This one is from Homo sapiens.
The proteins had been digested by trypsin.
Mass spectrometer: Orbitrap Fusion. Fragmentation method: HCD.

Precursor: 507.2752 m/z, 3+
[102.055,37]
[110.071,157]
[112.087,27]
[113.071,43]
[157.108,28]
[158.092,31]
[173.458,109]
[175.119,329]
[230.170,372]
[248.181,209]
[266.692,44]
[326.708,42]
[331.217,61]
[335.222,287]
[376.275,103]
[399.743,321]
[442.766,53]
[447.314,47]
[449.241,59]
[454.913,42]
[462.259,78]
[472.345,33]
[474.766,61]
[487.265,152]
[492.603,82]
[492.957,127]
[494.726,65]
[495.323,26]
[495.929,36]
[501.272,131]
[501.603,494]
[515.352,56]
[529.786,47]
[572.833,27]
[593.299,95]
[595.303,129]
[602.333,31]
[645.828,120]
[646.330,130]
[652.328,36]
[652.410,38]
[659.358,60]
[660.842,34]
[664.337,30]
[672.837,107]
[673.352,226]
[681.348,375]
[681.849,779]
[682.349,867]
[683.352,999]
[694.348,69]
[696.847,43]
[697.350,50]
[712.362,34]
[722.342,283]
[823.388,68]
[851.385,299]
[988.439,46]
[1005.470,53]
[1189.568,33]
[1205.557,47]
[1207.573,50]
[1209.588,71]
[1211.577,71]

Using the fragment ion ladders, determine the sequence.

Charge 3+ and m/z 507.2752 put the neutral mass of the precursor at 1518.804 Da.

b series, reading in from the N-terminus, initial value a proton (1.007):
b1 331.217: +330.210 = T with the terminal +229.16
b2 462.259: +131.042 = M
b3 593.299: +131.040 = M
b4 722.342: +129.043 = E
b5 851.385: +129.043 = E
b6 988.439: +137.054 = H
Last b -> MH+ - H2O (whole peptide): 513.36 = a gap that could be K(+229.16) + R

So far the sequence reads [+229.1629]-TMMEEH[513.36 Da], with masses in place of the unread parts.

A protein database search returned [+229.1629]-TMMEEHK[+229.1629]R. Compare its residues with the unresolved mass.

513.36: K[+229.1629]R, 513.359 by calculation
Total: 1518.805 Da calculated, 1518.804 Da from the precursor.

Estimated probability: 99%
Peak identities: {"imm. E": 102.06, "imm. H": 110.07, "imm. R-NH3": 112.09, "y1-H2O": 157.11, "y1-NH3": 158.09, "y1": 175.12, "cleaved tag": 230.17, "y2^2": 266.69, "y3-NH3^2": 326.71, "b1": 331.22, "y3^2": 335.22, "y4^2": 399.74, "b2": 462.26, "b6^2": 494.73, "precursor-H2O^3": 501.27, "precursor-NH3^3": 501.60, "y2-NH3": 515.35, "y6^2": 529.79, "b3": 593.30, "y7^2": 595.30, "y3-NH3": 652.41, "b7^2": 673.35, "a4": 694.35, "b4": 722.34, "a5": 823.39, "b5": 851.39, "b6": 988.44}